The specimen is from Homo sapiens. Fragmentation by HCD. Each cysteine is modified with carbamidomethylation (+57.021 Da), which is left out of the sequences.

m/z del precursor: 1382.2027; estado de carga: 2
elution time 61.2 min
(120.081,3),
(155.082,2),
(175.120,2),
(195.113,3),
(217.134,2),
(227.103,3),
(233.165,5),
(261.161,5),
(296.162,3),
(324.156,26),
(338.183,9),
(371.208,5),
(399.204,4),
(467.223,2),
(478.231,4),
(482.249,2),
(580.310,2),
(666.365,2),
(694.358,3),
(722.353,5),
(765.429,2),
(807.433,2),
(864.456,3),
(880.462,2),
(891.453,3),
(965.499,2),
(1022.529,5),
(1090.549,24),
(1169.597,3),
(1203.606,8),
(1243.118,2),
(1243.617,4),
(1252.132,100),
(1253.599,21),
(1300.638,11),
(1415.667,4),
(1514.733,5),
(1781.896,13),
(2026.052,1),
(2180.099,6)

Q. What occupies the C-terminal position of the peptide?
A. That is arginine (R).

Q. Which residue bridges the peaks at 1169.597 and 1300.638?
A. The spacing of 131.041 matches methionine (M), whose residue mass is 131.040.

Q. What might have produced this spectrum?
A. FLPPEPGPFPGIVDMFGTGGGLLEYR
ID confidence: 0.99
Alternatives: -

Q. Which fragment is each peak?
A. 1252.132 y24++ | 324.156 internal-PPE | 1090.549 y21++ | 1781.896 y17 | 1300.638 y12 | 338.183 y2 | 1203.606 y23++ | 2180.099 y21 | 1514.733 y14 | 1022.529 y10 | 261.161 b2 | 233.165 a2 | 1415.667 y13 | 399.204 internal-PGPF | 1243.617 y24-NH3++ | 478.231 internal-PPEPG | 891.453 y17++ | 1169.597 y11 | 864.456 y8 | 195.113 internal-PP | 120.081 F immonium | 227.103 internal-PE | 175.120 y1 | 155.082 internal-PG | 1243.118 y24-H2O++ | 965.499 y9 | 467.223 y3 | 580.310 y4 | 807.433 y7